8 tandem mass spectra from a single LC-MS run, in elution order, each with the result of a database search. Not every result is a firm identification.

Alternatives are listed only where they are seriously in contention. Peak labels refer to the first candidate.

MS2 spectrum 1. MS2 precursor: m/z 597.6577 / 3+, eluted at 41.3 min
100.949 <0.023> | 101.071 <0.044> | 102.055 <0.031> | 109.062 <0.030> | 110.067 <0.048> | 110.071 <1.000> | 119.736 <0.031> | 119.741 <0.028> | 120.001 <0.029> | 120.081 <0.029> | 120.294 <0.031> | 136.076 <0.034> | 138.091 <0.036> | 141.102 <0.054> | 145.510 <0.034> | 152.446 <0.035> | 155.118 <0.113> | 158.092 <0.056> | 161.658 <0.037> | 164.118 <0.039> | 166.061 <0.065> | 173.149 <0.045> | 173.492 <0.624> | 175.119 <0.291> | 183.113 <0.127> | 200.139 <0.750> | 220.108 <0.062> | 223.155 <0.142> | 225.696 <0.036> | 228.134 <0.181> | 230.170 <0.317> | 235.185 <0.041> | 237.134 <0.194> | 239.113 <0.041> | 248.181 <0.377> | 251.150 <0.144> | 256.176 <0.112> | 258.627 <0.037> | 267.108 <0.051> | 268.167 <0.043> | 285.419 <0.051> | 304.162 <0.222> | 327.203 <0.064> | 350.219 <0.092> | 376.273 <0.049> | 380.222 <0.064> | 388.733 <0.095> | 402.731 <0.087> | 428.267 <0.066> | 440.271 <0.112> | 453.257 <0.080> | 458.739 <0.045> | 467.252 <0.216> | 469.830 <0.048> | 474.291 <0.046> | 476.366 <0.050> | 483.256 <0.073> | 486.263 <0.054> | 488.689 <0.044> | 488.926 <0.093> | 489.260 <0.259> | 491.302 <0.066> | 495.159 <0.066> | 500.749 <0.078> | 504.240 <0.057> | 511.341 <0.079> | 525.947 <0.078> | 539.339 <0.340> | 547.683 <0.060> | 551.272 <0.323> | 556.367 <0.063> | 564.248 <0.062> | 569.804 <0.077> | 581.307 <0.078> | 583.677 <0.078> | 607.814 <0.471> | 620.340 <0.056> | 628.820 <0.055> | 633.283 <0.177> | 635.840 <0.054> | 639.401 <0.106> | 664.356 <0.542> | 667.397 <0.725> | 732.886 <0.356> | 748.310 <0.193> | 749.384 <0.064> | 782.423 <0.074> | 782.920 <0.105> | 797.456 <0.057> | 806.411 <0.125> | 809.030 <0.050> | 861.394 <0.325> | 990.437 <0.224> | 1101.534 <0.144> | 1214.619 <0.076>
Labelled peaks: no ion series assigned
Top candidate: not identified

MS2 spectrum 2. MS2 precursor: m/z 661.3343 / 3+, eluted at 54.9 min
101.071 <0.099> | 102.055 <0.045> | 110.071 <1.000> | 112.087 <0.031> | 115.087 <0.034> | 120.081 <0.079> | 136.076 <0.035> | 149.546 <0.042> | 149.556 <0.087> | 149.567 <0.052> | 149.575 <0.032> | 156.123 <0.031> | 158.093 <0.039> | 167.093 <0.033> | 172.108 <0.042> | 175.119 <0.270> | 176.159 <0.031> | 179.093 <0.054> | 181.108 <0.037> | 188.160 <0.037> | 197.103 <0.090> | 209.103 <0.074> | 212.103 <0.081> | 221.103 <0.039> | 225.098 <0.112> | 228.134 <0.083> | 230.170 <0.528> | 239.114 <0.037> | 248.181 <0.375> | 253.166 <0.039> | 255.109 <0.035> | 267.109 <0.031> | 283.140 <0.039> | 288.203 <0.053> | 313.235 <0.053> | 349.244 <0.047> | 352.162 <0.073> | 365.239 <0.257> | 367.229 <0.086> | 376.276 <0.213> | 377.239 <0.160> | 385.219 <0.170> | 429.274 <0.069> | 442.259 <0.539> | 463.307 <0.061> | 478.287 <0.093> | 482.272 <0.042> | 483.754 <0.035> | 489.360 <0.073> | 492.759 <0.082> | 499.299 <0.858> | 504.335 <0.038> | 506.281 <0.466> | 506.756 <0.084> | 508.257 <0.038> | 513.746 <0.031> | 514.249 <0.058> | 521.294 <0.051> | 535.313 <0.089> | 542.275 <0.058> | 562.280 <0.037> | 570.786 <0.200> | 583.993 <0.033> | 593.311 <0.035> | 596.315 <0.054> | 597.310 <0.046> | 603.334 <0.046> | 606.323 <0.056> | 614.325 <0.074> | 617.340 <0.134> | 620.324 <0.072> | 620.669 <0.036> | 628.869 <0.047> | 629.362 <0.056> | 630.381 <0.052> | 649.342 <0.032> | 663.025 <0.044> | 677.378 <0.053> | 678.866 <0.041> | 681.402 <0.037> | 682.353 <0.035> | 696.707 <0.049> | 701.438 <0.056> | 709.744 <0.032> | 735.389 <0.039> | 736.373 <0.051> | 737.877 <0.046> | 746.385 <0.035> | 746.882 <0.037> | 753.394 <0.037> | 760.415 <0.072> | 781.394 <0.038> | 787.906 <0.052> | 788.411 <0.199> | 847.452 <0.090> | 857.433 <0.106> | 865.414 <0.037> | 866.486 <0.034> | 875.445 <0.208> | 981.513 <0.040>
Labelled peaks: no ion series assigned
Top candidate: not identified

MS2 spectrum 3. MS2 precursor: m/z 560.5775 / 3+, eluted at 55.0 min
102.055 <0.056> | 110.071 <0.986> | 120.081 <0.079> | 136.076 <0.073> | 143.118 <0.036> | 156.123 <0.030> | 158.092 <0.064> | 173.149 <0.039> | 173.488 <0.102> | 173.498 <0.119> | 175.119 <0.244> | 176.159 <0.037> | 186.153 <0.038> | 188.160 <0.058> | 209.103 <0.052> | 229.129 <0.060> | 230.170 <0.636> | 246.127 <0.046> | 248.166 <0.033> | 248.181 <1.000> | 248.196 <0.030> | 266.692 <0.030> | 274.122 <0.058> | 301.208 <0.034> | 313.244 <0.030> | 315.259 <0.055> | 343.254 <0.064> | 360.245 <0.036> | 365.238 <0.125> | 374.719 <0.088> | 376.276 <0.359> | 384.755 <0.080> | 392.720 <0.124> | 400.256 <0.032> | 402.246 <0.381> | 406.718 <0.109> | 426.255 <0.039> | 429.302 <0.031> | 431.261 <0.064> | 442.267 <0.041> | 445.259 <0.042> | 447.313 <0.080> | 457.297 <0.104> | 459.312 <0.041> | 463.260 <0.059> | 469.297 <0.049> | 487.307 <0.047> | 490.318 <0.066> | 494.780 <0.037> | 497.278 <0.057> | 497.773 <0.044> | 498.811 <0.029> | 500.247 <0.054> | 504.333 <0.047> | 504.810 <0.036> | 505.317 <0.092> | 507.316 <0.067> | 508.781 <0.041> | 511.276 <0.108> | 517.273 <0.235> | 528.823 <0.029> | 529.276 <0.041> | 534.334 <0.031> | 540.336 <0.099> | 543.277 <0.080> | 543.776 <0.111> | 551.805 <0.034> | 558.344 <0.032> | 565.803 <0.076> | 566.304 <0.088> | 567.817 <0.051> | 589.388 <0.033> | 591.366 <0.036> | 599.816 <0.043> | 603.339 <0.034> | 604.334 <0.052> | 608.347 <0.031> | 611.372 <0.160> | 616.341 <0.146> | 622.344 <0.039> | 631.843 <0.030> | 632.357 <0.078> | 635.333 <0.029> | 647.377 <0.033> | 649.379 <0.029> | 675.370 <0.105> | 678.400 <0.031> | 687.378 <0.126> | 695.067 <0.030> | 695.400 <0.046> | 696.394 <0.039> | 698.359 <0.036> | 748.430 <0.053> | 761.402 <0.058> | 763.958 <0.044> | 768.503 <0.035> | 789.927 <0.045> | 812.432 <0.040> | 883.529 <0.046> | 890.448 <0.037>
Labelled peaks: no ion series assigned
Top candidate: no confident match

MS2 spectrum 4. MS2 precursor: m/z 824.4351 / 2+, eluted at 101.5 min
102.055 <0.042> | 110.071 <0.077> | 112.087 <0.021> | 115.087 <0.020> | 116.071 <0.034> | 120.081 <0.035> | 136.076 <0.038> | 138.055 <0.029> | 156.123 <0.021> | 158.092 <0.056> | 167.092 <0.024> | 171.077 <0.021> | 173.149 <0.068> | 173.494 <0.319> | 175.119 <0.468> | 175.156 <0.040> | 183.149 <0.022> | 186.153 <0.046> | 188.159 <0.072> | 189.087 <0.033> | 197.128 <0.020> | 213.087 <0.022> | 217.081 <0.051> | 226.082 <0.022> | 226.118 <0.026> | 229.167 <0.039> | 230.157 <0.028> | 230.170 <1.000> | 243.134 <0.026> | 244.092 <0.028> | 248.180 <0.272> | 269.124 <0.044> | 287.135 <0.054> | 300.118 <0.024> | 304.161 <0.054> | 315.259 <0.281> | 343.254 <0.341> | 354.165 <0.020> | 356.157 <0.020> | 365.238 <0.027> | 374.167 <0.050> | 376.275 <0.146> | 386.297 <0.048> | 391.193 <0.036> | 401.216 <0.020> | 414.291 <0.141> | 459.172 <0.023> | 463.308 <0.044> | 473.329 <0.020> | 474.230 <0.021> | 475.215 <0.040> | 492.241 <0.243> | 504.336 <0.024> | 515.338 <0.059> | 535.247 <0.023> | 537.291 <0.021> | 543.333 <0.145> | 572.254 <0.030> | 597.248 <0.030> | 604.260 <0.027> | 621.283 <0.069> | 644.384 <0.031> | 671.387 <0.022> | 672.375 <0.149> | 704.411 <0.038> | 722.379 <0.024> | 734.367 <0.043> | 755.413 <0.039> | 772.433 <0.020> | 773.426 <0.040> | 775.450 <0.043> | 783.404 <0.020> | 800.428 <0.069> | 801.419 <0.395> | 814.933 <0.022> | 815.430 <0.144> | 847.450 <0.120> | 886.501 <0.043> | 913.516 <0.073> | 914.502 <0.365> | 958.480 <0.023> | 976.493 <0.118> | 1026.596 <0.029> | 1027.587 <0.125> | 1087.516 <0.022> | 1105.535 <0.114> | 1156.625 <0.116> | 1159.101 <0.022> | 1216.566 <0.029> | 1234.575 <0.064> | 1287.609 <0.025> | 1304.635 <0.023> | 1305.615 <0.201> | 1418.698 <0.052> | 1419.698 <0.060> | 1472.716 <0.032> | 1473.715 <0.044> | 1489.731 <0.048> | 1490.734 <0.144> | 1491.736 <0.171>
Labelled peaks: no ion series assigned
Top candidate: unknown
Some peaks fit a peptide that may have been co-isolated: (+229.16)-LAEQELIETSER, charge 2, m/z 823.94; its peaks: 175.119 (y1), 304.161 (y2), 391.193 (y3), 414.291 (b2), 492.241 (y4), 543.333 (b3), 621.283 (y5), 734.367 (y6), 847.450 (y7), 913.516 (b6), 976.493 (y8), 1304.635 (y11)

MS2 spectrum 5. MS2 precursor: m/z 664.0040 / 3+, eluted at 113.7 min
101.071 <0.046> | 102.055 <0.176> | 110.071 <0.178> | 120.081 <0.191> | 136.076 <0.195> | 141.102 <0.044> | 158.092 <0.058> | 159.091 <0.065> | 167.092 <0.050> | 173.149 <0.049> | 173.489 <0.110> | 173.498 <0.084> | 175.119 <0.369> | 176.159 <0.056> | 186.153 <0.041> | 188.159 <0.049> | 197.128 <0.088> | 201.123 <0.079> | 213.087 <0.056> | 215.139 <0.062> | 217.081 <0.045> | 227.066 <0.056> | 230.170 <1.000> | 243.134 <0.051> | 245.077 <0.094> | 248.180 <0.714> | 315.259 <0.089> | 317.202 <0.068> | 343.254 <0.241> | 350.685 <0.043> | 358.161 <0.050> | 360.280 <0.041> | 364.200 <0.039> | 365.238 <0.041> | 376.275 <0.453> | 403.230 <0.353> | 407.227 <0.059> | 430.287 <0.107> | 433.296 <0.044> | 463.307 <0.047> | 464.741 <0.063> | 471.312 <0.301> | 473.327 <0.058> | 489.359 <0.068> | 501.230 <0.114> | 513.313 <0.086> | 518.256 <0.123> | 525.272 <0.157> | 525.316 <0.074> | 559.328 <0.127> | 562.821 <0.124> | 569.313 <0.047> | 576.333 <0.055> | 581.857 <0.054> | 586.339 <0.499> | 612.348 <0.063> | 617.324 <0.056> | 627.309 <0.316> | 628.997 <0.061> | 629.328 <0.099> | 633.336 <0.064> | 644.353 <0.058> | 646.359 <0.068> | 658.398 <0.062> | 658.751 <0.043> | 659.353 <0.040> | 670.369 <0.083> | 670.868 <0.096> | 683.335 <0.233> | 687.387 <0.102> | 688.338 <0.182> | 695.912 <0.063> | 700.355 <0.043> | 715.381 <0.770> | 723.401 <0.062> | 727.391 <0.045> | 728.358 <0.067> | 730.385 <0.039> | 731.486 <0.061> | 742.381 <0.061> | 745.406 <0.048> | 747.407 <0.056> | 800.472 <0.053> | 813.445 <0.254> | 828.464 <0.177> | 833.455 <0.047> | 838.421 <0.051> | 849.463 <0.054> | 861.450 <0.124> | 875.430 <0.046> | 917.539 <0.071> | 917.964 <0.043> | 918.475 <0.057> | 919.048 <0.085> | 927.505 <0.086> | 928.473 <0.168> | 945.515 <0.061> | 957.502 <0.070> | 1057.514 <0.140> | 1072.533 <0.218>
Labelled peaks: no ion series assigned
Top candidate: no reliable match

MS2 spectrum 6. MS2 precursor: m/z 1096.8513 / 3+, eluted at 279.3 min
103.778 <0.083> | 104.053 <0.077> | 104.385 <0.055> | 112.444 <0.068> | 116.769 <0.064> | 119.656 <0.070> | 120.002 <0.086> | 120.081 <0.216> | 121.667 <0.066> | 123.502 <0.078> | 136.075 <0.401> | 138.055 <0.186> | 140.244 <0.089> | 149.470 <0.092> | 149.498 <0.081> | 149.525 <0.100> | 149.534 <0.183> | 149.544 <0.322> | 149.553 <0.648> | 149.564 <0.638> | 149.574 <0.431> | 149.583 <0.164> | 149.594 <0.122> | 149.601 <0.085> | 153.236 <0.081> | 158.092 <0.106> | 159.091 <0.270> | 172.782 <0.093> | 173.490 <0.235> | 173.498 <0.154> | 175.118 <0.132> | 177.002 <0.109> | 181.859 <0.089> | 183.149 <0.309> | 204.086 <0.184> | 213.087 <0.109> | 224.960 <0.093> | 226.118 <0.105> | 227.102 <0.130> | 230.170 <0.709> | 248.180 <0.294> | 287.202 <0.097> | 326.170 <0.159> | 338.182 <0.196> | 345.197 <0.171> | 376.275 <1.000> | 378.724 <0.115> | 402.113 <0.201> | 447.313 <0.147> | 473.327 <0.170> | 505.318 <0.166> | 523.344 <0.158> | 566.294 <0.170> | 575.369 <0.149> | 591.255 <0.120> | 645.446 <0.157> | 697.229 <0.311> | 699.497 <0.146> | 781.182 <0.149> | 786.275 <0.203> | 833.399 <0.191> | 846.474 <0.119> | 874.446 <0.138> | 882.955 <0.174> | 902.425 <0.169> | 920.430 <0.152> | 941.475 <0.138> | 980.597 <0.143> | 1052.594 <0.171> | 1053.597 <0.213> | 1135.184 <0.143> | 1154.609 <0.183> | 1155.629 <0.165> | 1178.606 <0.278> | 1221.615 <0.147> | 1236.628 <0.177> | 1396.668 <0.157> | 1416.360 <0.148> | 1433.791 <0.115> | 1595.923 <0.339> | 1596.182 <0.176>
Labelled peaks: no ion series assigned
Top candidate: unknown

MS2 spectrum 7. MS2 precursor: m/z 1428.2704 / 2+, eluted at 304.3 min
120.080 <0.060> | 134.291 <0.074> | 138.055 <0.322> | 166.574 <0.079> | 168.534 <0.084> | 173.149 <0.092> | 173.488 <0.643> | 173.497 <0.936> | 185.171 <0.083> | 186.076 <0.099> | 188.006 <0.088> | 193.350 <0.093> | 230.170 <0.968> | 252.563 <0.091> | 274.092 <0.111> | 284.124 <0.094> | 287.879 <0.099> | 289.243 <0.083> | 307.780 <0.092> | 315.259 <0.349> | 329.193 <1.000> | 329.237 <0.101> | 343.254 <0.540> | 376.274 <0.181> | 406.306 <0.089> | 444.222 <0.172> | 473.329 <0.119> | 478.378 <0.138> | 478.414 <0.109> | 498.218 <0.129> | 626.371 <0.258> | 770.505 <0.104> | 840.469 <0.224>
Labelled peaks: no ion series assigned
Top candidate: unknown

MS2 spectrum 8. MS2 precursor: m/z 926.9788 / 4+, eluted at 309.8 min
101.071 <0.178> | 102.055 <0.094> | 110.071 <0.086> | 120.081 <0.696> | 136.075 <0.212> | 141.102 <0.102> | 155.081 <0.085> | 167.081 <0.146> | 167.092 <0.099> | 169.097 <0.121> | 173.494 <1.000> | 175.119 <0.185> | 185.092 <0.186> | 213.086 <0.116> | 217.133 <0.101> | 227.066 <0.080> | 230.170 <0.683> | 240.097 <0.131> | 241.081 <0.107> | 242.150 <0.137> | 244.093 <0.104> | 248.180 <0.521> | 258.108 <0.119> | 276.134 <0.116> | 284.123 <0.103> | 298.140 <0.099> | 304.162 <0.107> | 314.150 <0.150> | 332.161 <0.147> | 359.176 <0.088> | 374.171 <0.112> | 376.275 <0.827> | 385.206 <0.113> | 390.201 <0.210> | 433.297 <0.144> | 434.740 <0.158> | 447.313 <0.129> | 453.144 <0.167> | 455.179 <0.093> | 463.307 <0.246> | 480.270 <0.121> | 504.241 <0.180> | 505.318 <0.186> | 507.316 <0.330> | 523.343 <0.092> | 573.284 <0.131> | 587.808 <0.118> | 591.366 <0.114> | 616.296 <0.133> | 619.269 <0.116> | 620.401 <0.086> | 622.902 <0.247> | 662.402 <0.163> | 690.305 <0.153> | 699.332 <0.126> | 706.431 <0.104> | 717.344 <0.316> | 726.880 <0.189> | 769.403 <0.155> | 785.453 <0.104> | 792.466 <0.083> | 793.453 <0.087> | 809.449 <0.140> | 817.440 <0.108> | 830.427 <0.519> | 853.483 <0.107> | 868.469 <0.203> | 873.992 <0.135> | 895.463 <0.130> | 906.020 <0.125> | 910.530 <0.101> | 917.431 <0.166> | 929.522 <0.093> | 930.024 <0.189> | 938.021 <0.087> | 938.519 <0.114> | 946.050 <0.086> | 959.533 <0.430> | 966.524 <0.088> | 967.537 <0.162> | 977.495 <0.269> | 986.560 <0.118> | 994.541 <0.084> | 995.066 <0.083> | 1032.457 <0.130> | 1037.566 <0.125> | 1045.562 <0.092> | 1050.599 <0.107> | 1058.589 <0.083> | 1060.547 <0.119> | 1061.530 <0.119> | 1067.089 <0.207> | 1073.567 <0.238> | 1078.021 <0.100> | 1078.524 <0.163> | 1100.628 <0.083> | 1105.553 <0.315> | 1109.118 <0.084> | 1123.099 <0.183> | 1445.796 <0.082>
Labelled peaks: no ion series assigned
Top candidate: unassigned

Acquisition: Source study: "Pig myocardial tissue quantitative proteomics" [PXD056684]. Species: Sus scrofa domesticus. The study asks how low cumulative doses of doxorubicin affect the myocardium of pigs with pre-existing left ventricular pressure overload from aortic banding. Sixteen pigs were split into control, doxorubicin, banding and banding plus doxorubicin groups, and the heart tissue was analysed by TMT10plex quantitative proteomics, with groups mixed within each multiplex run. Sample details: strain: Large White; material: myocardial tissue. Protease: trypsin. Fragmentation was carried out by HCD, with Orbitrap Fusion as the instrument.